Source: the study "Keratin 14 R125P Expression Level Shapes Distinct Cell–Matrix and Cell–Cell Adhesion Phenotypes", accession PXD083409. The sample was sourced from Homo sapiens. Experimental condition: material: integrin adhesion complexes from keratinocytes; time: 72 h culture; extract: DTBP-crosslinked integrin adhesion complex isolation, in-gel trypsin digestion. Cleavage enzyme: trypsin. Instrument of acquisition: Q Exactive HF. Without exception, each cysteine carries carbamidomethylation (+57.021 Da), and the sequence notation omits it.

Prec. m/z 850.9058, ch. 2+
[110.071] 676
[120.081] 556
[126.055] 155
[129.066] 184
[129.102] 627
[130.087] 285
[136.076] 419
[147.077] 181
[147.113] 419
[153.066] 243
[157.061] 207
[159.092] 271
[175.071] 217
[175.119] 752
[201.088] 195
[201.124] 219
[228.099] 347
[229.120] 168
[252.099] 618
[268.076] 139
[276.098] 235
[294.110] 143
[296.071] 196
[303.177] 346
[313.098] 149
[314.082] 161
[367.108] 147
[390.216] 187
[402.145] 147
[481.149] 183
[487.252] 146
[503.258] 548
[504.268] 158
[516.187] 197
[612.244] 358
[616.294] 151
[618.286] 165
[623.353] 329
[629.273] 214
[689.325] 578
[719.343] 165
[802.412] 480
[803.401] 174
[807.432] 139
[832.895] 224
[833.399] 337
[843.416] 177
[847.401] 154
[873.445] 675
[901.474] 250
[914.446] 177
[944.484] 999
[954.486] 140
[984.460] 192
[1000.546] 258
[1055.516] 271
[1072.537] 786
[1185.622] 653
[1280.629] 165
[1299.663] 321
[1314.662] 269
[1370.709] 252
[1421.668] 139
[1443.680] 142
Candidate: [Acetyl]-QCANLQAAIADAEQR [likely, 70%]; else another sequence or form [long shot, 30%]
Neutral mass: 1699.797 Da
Peaks accounted for: 175.12 (y1) | 303.18 (y2) | 503.26 (y4) | 618.29 (y5) | 689.33 (y6) | 802.41 (y7) | 873.45 (y8) | 944.48 (y9) | 1072.54 (y10) | 1185.62 (y11) | 1299.66 (y12) | 1370.71 (y13) | 402.15 (b3) | 516.19 (b4) | 629.27 (b5) | 1055.52 (y10-NH3) | 313.10 (b2-H2O) | 314.08 (b2-NH3) | 612.24 (b5-NH3) | 201.09 (internal AE)